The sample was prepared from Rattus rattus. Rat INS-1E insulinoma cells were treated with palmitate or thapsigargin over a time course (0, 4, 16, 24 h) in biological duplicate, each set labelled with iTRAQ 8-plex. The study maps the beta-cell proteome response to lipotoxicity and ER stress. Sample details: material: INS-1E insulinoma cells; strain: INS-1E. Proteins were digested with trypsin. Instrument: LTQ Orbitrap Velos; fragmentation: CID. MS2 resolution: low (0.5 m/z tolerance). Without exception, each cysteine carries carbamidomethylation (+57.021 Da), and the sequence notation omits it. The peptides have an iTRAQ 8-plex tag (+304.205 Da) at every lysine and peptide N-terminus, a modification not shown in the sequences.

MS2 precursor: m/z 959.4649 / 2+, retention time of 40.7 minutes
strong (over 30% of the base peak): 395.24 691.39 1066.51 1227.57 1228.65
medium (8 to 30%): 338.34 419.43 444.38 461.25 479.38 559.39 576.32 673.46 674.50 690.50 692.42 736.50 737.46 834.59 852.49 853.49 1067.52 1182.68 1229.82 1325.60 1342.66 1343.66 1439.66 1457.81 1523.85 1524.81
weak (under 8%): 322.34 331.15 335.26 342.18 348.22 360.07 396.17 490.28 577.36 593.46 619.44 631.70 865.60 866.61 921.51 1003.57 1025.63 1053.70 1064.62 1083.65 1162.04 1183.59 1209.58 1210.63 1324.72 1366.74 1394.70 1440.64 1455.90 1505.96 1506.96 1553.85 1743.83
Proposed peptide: RDDGSW(diox)EVIEGYR
Estimated probability: 90%
Runners-up: none close
Mods: dioxidation on W6 | Chemical formula: C75[13C]7H124N23[15N]O29 | Calculated mass: 1916.9171 Da | Precursor mass error: -1.0 ppm | Matched intensity: 77% | Cleavages seen: 10 of 12 | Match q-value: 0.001 | Neutral mass: 1916.915 Da | Order taken from the database: G4-S5, V8-I9
Peak labels:
1227.57	y10
1228.65	y10+i
691.39	b3
1066.51	y8-NH3
395.24	y3
576.32	b2
1342.66	y11
1067.52	y8-NH3+i
1343.66	y11+i
1182.68	b7
736.50	y6
461.25	b1
1523.85	b10
1325.60	y11-NH3
338.34	y2
1524.81	b10+i
1439.66	y12-H2O
692.42	b3+i
1457.81	y12
673.46	b3-H2O
737.46	y6+i
559.39	b2-NH3
1183.59	b7+i
1053.70	b6
1324.72	y11-H2O
1209.58	y10-H2O
1394.70	b9
1505.96	b10-H2O
865.60	y7
1506.96	b10-H2O+i
396.17	y3+i
1366.74	a9
1743.83	b12
619.44	y5-H2O
577.36	b2+i
1083.65	y8
1025.63	a6